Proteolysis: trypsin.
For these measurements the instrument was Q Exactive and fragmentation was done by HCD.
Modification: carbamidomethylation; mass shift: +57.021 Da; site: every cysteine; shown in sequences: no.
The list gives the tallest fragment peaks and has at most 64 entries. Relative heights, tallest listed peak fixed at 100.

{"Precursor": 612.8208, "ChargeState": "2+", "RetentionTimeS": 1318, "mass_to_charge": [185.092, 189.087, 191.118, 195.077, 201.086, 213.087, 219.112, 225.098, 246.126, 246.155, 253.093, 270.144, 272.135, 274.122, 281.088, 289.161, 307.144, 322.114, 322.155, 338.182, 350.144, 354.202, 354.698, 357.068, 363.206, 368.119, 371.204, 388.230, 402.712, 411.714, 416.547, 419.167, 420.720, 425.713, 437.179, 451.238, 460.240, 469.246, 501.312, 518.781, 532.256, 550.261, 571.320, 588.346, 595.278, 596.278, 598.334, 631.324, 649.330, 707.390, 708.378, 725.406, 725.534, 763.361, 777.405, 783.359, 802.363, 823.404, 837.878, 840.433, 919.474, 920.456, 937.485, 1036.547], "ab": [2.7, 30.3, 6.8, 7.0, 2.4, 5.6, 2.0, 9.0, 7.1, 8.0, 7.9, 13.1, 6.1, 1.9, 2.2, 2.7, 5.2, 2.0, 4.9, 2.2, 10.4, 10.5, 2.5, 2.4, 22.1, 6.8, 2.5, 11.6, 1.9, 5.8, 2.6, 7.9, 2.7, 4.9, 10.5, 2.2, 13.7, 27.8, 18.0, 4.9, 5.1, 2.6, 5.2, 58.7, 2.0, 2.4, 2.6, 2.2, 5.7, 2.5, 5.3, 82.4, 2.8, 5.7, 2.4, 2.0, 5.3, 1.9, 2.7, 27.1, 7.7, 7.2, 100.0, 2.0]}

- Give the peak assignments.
  y2 = 289.161, y3 = 388.230, y4 = 501.312, y5 = 588.346, y6 = 725.406, y6++ = 363.206, y7 = 840.433, y7++ = 420.720, y8 = 937.485, y8++ = 469.246, y9 = 1036.547, y9++ = 518.781, b2 = 189.087, y2-NH3 = 272.135, y3-NH3 = 371.204, y5-NH3 = 571.320, y6-H2O = 707.390, y6-NH3 = 708.378, y6-H2O++ = 354.202, y7-NH3 = 823.404, y7-H2O++ = 411.714, y8-H2O = 919.474, y8-NH3 = 920.456, y8-H2O++ = 460.240, b3-H2O = 270.144, int. PD-CO = 185.092, int. PD = 213.087, int. HS = 225.098, int. DH = 253.093, int. HSI = 338.182, int. PDH = 350.144, int. PDHS = 437.179, int. PDHSI = 550.261, int. PDHSIV = 649.330

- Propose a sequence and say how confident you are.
  1. TSVPDHSIVNR (very high)

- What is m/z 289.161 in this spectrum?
  For m/z 289.161, the assignment is y2: the last 2 residues (NR), charge 1+.